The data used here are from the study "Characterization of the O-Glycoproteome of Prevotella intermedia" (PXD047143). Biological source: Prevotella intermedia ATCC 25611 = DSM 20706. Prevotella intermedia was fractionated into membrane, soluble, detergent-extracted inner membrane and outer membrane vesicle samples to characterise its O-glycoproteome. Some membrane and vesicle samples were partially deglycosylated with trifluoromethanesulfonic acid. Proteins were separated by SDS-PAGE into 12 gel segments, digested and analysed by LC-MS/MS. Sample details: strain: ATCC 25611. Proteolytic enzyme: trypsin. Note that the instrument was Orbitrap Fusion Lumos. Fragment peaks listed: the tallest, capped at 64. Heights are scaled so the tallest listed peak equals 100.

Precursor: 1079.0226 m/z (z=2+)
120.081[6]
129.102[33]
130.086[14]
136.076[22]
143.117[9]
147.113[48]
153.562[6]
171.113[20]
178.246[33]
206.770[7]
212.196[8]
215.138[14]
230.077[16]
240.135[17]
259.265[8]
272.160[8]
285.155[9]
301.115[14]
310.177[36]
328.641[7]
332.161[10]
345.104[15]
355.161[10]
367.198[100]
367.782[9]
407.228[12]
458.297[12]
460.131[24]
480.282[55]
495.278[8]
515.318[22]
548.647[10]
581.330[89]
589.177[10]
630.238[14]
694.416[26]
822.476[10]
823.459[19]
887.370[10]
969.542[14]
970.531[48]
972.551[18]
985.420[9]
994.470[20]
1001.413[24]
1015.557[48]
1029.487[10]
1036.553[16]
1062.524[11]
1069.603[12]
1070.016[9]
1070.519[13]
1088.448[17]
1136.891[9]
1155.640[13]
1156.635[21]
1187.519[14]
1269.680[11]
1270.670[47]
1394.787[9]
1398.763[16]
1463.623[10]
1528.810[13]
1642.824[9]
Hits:
* VANDDDEKNSVFQITLGYK selected as M+1 (0.75)
* VADDNDEKNSVFQITLGYK selected as M+1 (0.10)
Observed mass: 2156.031 Da (M+1 peak)
Peak annotations under the best match:
immonium F: 120.081
y1-H2O: 129.102
y1-NH3: 130.086
immonium Y: 136.076
a2: 143.117
y1: 147.113
b2: 171.113
int(IT): 215.138
int(ND): 230.077
int(TLG): 272.160
b3: 285.155
int(AND): 301.115
y2: 310.177
int(NDD): 345.104
y3: 367.198
int(NDDD): 460.131
y4: 480.282
y5: 581.330
b6: 630.238
y6: 694.416
y7: 822.476
b8: 887.370
y8: 969.542
b9: 1001.413
p-NH3^2: 1070.016
p-NH3^2 13C: 1070.519
b10: 1088.448
y10: 1155.640
y10 13C: 1156.635
b11: 1187.519
y11: 1269.680